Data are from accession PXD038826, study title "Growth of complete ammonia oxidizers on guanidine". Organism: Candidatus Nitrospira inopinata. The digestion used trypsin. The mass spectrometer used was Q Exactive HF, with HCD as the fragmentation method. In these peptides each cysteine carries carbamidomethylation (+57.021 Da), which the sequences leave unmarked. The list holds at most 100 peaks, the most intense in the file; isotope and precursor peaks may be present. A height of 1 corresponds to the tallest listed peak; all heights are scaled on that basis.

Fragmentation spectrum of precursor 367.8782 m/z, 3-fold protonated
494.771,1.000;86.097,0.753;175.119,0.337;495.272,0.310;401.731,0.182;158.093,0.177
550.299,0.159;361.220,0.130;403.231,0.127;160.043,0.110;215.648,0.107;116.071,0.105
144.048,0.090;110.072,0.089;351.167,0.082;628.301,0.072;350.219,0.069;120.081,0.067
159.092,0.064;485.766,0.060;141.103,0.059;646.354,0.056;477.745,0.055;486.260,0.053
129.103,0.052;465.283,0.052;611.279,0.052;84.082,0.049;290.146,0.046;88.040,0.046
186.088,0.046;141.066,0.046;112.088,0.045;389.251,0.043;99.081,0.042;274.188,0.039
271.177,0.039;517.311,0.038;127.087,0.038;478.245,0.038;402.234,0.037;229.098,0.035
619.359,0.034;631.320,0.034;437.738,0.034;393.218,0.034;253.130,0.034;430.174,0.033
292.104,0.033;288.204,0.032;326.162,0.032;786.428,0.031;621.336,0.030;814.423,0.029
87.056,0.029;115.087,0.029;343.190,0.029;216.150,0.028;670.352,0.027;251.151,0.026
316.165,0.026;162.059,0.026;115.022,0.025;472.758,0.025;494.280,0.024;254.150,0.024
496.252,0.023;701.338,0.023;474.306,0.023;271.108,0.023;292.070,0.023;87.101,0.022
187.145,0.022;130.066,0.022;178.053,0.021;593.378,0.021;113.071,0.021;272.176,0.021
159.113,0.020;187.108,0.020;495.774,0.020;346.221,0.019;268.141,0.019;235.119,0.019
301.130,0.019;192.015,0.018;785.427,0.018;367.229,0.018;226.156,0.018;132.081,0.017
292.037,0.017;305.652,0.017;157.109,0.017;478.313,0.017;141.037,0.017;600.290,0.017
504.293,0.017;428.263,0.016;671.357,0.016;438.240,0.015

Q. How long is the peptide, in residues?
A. 9 residues in total.

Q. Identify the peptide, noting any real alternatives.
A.
  LWREGATLR (prob. 99%)

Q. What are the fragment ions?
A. 175.119 [y1] | 288.204 [y2] | 389.251 [y3] | 517.311 [y5] | 646.354 [y6] | 401.731 [y7^2] | 494.771 [y8^2] | 814.423 [b7] | 157.109 [y1-H2O] | 158.093 [y1-NH3] | 271.177 [y2-NH3] | 785.427 [y7-NH3] | 393.218 [y7-NH3^2] | 485.766 [y8-H2O^2] | 486.260 [y8-NH3^2] | 272.176 [a2] | 786.428 [a7] | 343.190 [WR internal] | 86.097 [imm(L/I)] | 112.088 [imm(R-NH3)] | 159.092 [imm(W)] | 87.101 [imm(L/I) iso1] | 402.234 [y7^2 iso1] | 495.272 [y8^2 iso1] | 495.774 [y8^2 iso2]

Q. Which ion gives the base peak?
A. You are looking at y8^2 at m/z 494.771, which corresponds to the last 8 residues (WREGATLR), charge 2+.

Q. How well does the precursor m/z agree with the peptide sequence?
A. Computed m/z 367.8770, giving +3.3 ppm error.

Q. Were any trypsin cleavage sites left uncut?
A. The missed-cleavage count is 1, with no cut after R3.